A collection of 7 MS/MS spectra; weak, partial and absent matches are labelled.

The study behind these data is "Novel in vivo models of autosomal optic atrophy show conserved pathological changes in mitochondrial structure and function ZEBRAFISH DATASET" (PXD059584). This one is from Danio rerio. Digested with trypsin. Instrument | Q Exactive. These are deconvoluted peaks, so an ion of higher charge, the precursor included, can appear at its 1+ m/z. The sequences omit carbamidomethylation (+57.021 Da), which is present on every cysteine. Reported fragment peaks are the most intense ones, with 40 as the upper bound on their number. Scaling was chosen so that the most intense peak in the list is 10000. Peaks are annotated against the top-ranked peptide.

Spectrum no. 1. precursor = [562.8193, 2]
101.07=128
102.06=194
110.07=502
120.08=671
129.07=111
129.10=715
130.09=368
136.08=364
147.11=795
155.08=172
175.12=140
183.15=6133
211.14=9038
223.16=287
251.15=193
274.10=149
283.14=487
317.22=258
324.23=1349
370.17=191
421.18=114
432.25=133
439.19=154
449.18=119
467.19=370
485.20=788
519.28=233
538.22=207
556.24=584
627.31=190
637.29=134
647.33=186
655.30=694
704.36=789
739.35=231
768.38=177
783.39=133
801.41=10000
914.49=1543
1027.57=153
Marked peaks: 147.11 (y1), 317.22 (y3), 432.25 (y4), 519.28 (y5), 647.33 (y6), 704.36 (y7), 801.41 (y8), 914.49 (y9), 1027.57 (y10), 211.14 (b2), 324.23 (b3), 129.10 (y1-H2O), 130.09 (y1-NH3), 783.39 (y8-H2O), 183.15 (a2), 155.08 (int. PG), 274.10 (int. SDA), 283.14 (int. PGQ), 370.17 (int. PGQS), 485.20 (int. PGQSD), 556.24 (int. PGQSDA), 101.07 (imm. Q)
Best match: PLLPGQSDAVK (confidence 99%)

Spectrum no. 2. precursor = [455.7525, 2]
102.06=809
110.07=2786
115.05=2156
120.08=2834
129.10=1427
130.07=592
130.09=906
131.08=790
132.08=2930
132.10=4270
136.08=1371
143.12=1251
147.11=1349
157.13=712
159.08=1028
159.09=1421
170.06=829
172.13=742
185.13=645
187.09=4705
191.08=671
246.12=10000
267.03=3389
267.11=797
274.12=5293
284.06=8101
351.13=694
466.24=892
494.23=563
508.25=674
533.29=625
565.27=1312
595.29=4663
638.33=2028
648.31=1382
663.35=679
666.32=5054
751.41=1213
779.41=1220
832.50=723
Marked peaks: 132.10 (y1), 159.08 (b2), 466.24 (b5), 595.29 (b6), 666.32 (b7), 779.41 (b8), 648.31 (b7-H2O), 131.08 (a2), 638.33 (a7), 751.41 (a8), 102.06 (imm. E), 110.07 (imm. H)
Best match: TGGIHEALL (confidence 99%)

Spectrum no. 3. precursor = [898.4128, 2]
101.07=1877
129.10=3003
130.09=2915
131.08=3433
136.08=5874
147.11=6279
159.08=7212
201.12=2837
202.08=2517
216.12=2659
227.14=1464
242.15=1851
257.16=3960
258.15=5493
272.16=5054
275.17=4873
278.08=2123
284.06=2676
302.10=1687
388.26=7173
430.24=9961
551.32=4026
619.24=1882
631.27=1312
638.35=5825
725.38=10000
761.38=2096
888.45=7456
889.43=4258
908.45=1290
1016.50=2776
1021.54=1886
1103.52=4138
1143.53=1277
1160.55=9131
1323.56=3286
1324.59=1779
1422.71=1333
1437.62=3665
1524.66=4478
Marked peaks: 147.11 (y1), 275.17 (y2), 388.26 (y3), 551.32 (y4), 638.35 (y5), 725.38 (y6), 888.45 (y7), 1016.50 (y8), 1103.52 (y9), 1160.55 (y10), 1437.62 (y12), 1524.66 (y13), 159.08 (b2), 272.16 (b3), 129.10 (y1-H2O), 130.09 (y1-NH3), 257.16 (y2-H2O), 258.15 (y2-NH3), 1143.53 (y10-NH3), 619.24 (b6-NH3), 131.08 (a2), 201.12 (int. LS), 202.08 (int. SN), 242.15 (int. LQ), 278.08 (int. NM(diox)), 101.07 (imm. Q), 136.08 (imm. Y)
Best match: SALSNM(diox)GSQYSSYLQK (confidence 85%); or none of these (confidence 15%)

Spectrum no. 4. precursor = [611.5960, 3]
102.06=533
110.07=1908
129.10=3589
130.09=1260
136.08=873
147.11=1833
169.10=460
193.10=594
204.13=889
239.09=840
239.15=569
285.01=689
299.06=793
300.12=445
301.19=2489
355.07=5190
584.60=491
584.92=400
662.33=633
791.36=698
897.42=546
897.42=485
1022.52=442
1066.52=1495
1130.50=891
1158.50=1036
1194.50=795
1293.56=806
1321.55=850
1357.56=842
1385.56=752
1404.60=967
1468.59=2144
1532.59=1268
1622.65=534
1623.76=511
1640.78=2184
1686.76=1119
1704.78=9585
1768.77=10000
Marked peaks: 147.11 (y1), 204.13 (y2), 301.19 (y3), 662.33 (b5), 791.36 (b6), 1385.56 (b10), 1532.59 (b11), 129.10 (y1-H2O), 130.09 (y1-NH3), 239.15 (b2-NH3), 1468.59 (b11-CH4SO), 1357.56 (a10), 102.06 (imm. E), 110.07 (imm. H), 136.08 (imm. Y)
Best match: VRYDQEM(diox)MHYM(ox)PGK (confidence 15%); or VRYDQEMM(diox)HYM(ox)PGK (confidence 15%); or VRYDQEM(diox)M(ox)HYMPGK (confidence 10%); or none of these (confidence 60%)
These differ only in where the modification sits.

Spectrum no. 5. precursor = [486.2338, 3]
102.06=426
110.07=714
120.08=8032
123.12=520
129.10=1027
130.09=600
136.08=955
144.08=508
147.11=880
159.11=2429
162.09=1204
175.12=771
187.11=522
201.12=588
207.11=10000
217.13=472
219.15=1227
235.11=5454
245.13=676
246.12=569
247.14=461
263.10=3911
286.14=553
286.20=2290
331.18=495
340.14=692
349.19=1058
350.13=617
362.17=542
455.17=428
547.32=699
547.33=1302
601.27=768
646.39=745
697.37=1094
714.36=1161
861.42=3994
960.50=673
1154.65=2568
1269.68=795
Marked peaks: 147.11 (y1), 349.19 (y2), 601.27 (y4), 714.36 (y5), 861.42 (y6), 960.50 (y7), 235.11 (b2), 350.13 (b3), 129.10 (y1-H2O), 130.09 (y1-NH3), 331.18 (y2-H2O), 207.11 (a2), 219.15 (int. FV-CO), 247.14 (int. FV), 263.10 (int. FD), 340.14 (int. HW(ox)), 362.17 (int. DFV), 455.17 (int. DHW(ox)), 110.07 (imm. H), 120.08 (imm. F)
Best match: SFDFVFLDHW(ox)K (confidence 75%); or none of these (confidence 25%)

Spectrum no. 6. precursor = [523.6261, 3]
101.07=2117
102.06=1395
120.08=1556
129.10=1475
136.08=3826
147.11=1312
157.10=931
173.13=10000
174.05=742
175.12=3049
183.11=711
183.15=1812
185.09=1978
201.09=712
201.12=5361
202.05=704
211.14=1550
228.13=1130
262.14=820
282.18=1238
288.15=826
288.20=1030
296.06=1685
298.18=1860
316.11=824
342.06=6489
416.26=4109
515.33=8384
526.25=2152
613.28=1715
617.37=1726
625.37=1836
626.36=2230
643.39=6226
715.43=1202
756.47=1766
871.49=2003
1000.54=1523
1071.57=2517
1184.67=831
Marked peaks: 175.12 (y1), 288.20 (y2), 416.26 (y3), 515.33 (y4), 643.39 (y5), 756.47 (y6), 871.49 (y7), 1000.54 (y8), 1071.57 (y9), 1184.67 (y10), 201.12 (b2), 288.15 (b3), 626.36 (y5-NH3), 183.11 (b2-H2O), 173.13 (a2), 157.10 (int. SP-CO), 183.15 (int. PL-CO), 185.09 (int. SP), 201.09 (int. AE), 211.14 (int. PL), 228.13 (int. QV), 282.18 (int. PLA), 298.18 (int. SPL), 316.11 (int. AED), 526.25 (int. PLAED), 101.07 (imm. Q), 102.06 (imm. E)
Best match: TVSPLAEDLQVQIR (confidence 99%)

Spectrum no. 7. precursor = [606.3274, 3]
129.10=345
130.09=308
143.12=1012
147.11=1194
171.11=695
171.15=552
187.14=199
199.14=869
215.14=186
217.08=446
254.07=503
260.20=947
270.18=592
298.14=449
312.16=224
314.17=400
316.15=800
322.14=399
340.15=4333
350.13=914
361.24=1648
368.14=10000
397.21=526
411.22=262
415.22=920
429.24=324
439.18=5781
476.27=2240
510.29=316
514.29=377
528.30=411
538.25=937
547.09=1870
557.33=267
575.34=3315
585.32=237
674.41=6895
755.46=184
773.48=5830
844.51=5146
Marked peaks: 147.11 (y1), 260.20 (y2), 361.24 (y3), 476.27 (y4), 575.34 (y5), 674.41 (y6), 773.48 (y7), 844.51 (y8), 129.10 (y1-H2O), 130.09 (y1-NH3), 557.33 (y5-H2O), 755.46 (y7-H2O), 143.12 (int. AV-CO), 171.11 (int. AV), 171.15 (int. VV-CO), 187.14 (int. TI-CO), 199.14 (int. VV), 215.14 (int. TI), 217.08 (int. DT), 270.18 (int. AVV), 298.14 (int. VDT-H2O), 314.17 (int. VVD), 316.15 (int. VDT), 415.22 (int. VVDT), 429.24 (int. VDTL)
Best match: QAEDEKGTIAVVVDTLK selected as M+1 (confidence 99%)